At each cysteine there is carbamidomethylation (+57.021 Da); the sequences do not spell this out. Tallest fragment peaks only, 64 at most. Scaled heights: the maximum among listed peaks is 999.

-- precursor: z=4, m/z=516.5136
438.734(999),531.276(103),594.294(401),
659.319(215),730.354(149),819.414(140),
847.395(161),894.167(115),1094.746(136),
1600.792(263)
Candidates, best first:
  EREDGLFKPDPRFEEAK 60%
Explained peaks:
| m/z | ion |
|---|---|
| 438.734 | y7^2 |
| 594.294 | b10^2 |
| 659.319 | internal PRFEE |
| 730.354 | internal PRFEEA |
| 847.395 | b7 |

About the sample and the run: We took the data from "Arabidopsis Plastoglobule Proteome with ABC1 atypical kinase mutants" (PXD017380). Biological source: Arabidopsis thaliana. Recorded for this sample: strain: Col-0; time: 2.5 weeks growth; medium: soil, 16 hour photoperiod. enzyme=trypsin. Instrument of acquisition: Q Exactive.